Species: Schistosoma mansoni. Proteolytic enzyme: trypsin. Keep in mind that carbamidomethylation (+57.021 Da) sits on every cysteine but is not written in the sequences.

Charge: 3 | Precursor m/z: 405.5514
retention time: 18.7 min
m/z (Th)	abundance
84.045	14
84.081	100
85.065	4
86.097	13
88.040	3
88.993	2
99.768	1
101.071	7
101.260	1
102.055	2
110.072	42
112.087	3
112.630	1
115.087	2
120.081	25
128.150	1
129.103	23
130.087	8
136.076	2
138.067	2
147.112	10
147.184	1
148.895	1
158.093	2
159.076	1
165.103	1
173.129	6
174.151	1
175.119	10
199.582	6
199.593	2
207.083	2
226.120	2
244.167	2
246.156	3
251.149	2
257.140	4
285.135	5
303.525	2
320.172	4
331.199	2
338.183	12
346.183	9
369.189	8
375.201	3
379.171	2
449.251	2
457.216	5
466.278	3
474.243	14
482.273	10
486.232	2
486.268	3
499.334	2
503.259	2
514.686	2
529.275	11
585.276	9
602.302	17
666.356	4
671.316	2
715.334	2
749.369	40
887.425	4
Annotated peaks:
m/z 175.119: y1 +R
m/z 346.183: y3 +GN
m/z 474.243: y4 +Q
m/z 602.302: y5 +Q
m/z 749.369: y6 +F
m/z 466.278: b4
m/z 158.093: y1-NH3
m/z 457.216: y4-NH3
m/z 585.276: y5-NH3
m/z 449.251: b4-NH3
m/z 320.172: int SLH-H2O
m/z 338.183: int SLH
m/z 84.045: imm Q-NH3
m/z 84.081: imm K-NH3
m/z 86.097: imm L/I
m/z 101.071: imm Q
m/z 110.072: imm H
m/z 112.087: imm R-NH3
m/z 120.081: imm F
Best hit: KSLHFQQGNR
Probability: 99%
Modified residues: none | Elemental formula: C52H83N19O15 | Theoretical neutral mass: 1213.6316 Da | Bond coverage: 5 of 9 | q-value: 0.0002 | Protein match: Signal recognition particle subunit SRP68 (G4VPU6)